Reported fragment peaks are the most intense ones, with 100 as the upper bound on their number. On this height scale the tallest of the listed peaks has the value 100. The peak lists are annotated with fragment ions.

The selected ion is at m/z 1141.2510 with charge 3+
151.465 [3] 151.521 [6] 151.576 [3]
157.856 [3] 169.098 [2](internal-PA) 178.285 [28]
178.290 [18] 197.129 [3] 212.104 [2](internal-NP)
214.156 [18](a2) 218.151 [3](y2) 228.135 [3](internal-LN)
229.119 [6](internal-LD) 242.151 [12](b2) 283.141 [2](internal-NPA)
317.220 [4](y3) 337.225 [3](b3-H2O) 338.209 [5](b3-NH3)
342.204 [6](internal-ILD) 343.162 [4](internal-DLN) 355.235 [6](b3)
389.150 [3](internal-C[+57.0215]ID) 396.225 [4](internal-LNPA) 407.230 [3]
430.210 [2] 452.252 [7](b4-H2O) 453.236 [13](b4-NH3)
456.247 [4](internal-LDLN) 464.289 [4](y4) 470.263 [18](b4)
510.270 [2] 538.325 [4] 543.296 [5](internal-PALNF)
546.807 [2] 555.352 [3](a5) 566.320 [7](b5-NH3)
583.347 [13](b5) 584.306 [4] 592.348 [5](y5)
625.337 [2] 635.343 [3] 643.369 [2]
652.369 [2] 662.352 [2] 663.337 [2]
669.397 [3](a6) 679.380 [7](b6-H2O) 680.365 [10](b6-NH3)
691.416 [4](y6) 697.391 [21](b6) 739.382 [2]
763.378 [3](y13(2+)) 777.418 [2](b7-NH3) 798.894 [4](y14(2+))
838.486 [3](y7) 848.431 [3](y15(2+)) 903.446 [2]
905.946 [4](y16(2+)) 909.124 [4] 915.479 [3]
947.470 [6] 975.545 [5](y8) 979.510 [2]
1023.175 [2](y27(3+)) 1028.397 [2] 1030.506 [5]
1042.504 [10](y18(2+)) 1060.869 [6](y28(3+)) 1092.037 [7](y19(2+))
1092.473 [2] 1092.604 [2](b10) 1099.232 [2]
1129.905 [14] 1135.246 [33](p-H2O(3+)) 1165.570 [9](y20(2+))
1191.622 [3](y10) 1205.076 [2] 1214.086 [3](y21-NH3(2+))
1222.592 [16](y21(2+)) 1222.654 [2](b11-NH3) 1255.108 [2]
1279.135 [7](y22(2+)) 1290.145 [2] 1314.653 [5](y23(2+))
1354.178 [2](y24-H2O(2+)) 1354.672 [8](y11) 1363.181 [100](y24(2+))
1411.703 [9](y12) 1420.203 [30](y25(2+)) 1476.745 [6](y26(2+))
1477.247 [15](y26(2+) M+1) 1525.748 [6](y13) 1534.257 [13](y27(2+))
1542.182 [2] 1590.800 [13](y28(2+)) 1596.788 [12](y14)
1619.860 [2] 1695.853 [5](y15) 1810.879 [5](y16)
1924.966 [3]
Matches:
1) QILDLNPALNFVC[+57.0215]IDVANGYSEHFVQFVAK, almost certain
Calculated monoisotopic mass: 3420.7176 Da
Error: +3.9 ppm
Share of listed intensity explained: 79%
Backbone bonds with an ion: 25 of 29
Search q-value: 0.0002
Protein: GMP reductase (guaC, Q8X984)
Taxon: Escherichia coli
Observed mass: 3420.731 Da
Stretches of unproven order: Q1-I2, C13-I14, S21-E22, A29-K30

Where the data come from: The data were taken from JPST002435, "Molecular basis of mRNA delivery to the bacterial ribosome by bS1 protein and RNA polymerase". Source organism: Escherichia coli. Sample conditions: fraction: peptide SEC fraction 6. The enzyme used for digestion was trypsin. The mass spectrometer used was Orbitrap Fusion Lumos, with HCD as the fragmentation method.